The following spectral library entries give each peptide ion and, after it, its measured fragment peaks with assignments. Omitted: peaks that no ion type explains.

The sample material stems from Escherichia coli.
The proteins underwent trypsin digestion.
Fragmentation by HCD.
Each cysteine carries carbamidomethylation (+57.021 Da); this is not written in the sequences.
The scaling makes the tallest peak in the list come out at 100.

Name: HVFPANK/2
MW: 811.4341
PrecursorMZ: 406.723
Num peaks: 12
209.140 100 a2
237.134 75 b2
244.130 12 y2-NH3
261.156 29 y2
283.139 9 int(PAN)
332.193 7 y3
366.192 49 b3-H2O
384.203 48 b3
429.246 48 y4
552.294 24 b5
576.314 56 y5
675.385 17 y6
Estimated confidence: very strong, 99%

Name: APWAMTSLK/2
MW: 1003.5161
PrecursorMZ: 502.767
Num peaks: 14
159.092 34 imm(W)
169.097 30 b2
256.144 21 int(PW-CO)
258.124 4 int(WA)
260.198 5 y2
284.138 21 int(PW)
347.229 11 y3
355.177 14 b3
448.278 16 y4
467.247 94 y8 2+
579.318 29 y5
650.355 98 y6
836.433 100 y7
933.482 10 y8
Estimated confidence: very strong, 99%

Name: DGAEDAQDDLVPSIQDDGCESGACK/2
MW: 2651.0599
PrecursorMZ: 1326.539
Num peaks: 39
244.093 2 b3
307.141 2 y2
359.118 2 int(QDD)
373.134 2 b4
430.157 2 int(DAQD)
435.199 2 y4
470.150 3 b5-H2O
488.163 3 b5
522.234 3 y5
541.185 4 b6-H2O
559.200 6 b6
651.277 2 y6
669.254 2 b7-H2O
670.238 2 b7-NH3
687.258 6 b7
784.272 2 b8-H2O
802.282 4 b8
811.307 1 y7
868.329 10 y8
899.300 4 b9-H2O
917.312 11 b9
983.357 6 y9
1002.396 5 a10
1012.388 6 b10-H2O
1013.379 3 b10-NH3
1030.397 14 b10
1098.380 6 y10
1111.458 4 b11-H2O
1129.464 9 b11
1208.429 2 y11-H2O
1209.414 4 y11-NH3
1226.443 8 y11
1339.527 3 y12
1426.555 3 y13
1505.603 6 y14-H2O
1523.611 100 y14
1622.683 9 y15
1850.804 2 y17
1965.806 2 y18
Estimated confidence: very strong, 99%

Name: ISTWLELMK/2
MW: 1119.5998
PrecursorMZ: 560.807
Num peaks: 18
159.092 20 imm(W)
173.128 48 a2
183.114 10 b2-H2O
201.123 32 b2
215.141 8 int(LE-CO)
243.135 21 int(LE)
260.140 13 int(TW-CO)
278.155 23 y2
288.135 16 int(TW)
356.216 12 int(LEL)
391.237 20 y3
429.213 9 int(WLE)
520.280 33 y4
542.294 8 int(WLEL)
633.363 70 y5
819.440 57 y6
920.495 64 y7
1007.523 100 y8
Estimated confidence: very strong, 99%